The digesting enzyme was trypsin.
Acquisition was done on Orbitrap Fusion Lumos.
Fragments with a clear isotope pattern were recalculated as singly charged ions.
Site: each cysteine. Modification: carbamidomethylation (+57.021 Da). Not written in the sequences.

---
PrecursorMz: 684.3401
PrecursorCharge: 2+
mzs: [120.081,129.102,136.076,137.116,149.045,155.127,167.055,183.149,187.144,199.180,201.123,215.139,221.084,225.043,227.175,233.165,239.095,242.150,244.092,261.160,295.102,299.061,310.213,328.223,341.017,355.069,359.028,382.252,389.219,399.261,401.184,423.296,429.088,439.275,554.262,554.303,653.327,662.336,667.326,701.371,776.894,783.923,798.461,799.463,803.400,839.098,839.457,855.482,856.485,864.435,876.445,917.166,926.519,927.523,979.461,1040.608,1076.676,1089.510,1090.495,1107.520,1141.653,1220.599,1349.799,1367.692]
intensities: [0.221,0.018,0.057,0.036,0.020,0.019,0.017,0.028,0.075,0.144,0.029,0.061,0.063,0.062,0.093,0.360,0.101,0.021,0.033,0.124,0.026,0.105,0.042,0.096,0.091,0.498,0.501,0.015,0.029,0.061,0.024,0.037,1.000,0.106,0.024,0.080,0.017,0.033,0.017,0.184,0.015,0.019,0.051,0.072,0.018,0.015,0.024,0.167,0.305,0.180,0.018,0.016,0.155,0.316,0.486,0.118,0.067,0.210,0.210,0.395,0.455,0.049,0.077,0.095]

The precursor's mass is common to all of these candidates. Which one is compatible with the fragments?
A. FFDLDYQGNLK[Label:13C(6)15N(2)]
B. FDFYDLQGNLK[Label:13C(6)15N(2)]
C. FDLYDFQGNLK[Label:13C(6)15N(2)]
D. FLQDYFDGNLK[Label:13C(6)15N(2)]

The answer is D. Matching b and y ions: 4 for A, 4 for B, 4 for C and 12 for D.

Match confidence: secure, 99%
Peak annotations:
* 979.461 = y(8)+
* 1107.520 = y(9)+
* 233.165 = a(2)+
* 120.081 = F immonium
* 1089.510 = y(9)-H2O+
* 1090.495 = y(9)-NH3+
* 701.371 = y(6)+
* 864.435 = y(7)+
* 261.160 = b(2)+
* 439.275 = y(4)+
* 554.303 = y(5)+
* 136.076 = Y immonium
* 1220.599 = y(10)+
* 137.116 = y(1)-H2O+
* 389.219 = b(3)+
* 554.262 = y(9)++
* 155.127 = y(1)+
* 382.252 = y(3)+